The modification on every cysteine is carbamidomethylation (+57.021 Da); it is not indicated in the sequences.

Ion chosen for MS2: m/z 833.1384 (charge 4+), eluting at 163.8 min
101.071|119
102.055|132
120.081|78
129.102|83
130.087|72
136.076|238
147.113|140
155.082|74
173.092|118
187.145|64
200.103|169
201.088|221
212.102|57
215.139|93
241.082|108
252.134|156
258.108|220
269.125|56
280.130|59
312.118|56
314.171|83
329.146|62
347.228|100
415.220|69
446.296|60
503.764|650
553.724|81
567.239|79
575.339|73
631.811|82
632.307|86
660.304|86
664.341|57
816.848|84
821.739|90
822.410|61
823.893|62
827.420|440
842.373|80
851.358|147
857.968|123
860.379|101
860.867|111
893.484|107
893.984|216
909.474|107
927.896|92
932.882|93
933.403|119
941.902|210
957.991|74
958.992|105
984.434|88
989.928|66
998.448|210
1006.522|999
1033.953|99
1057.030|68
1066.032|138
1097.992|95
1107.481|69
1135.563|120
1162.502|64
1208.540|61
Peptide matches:
1. AEITFDDHKN[+0.9840]GSCGVSYIAQEPGNYEVSIK: very strong
Mods: deamidation on N10
Monoisotopic mass: 3328.5194 Da
Share of listed intensity explained: 67%
Bond coverage: 15 of 29
Organism: Homo sapiens
Observed mass: 3328.524 Da
Residues the ladder does not order: A1-E2, F5-V15, G23-Y25, S28-I29
Fragment annotation: 1006.522 -> y9+, 503.764 -> y9++, 136.076 -> imm(Y), 201.088 -> b2+, 258.108 -> QE internal, 998.448 -> b18++, 941.902 -> b17++, 200.103 -> AQ internal, 851.358 -> b16-H2O++, 147.113 -> y1+, 102.055 -> imm(E), 1135.563 -> y10+, 933.403 -> b17-NH3++, 101.071 -> imm(Q), 173.092 -> a2+, 909.474 -> y8+, 860.379 -> b16++, 347.228 -> y3+, 1033.953 -> b19++, 1097.992 -> b20++, 932.882 -> b17-H2O++, 215.139 -> y4-NH3++, 660.304 -> PGNYEV internal, 632.307 -> y11++, 816.848 -> b15++, 129.102 -> y1-H2O+, 314.171 -> b3+, 120.081 -> imm(F), 155.082 -> PG internal, 575.339 -> y5+, 130.087 -> y1-NH3+, 415.220 -> b4+, 989.928 -> b18-NH3++, 1162.502 -> b21++, 329.146 -> AQE internal, 446.296 -> y4+, 269.125 -> PGN internal

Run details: The sample is from Homo sapiens. SDS lysis, acetone precipitation, LysC/trypsin digestion, C18 StageTip desalting; single-run 250 min nanoLC gradient on Q Exactive / Q Exactive HF, top-5 HCD, Orbitrap. Conditions of this sample: material: cell line; strain: OVCA433. Cleavage enzyme: trypsin. MS2 fragmentation method: HCD.